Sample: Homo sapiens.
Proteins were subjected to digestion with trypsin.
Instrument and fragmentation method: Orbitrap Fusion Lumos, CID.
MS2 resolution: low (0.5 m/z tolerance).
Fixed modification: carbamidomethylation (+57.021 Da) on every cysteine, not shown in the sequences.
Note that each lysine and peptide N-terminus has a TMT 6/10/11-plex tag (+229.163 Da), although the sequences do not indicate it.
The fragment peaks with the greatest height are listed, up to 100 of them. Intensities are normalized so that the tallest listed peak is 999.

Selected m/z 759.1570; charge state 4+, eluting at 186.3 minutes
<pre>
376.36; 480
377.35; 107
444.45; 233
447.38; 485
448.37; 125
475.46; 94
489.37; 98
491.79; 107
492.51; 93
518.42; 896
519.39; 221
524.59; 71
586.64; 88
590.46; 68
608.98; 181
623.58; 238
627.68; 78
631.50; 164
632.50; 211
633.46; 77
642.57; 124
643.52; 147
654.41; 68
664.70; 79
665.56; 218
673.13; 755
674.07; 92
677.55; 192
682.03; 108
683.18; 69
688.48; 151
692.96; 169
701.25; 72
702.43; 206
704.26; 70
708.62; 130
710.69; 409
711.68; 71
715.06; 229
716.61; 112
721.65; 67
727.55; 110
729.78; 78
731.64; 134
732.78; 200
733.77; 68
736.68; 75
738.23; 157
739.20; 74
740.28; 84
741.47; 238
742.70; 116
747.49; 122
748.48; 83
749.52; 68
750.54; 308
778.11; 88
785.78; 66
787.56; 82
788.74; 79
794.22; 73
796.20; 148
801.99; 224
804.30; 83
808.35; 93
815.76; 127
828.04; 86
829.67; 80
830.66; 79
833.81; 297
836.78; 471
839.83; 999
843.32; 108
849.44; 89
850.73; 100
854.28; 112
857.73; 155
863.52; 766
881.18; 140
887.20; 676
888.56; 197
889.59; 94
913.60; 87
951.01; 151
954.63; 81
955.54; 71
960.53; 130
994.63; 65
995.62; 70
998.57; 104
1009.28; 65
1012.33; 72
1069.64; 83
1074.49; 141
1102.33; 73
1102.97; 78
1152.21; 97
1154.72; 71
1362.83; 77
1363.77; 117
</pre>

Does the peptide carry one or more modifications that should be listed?
No, none to report.

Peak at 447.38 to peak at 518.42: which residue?
The residue matching the gap of 71.04 is alanine (A), residue mass 71.04.

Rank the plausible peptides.
1. DVPFSLCQSVGVGQNTDIQQIAAK (99%)

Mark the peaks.
y(1) 376.36 | y(2) 447.38 | y(3) 518.42 | y(4) 631.50 | y(9)^2 608.98 | y(13)^2 808.35 | y(14)^2 836.78 | b(4) 688.48 | b(6) 888.56 | b(10) 1362.83 | b(16)-H2O^2 951.01 | a(5) 747.49 | y(6)^2 or b(2) 444.45 | y(1)+i 377.35 | y(2)+i 448.37 | y(3)+i 519.39 | b(6)+i 889.59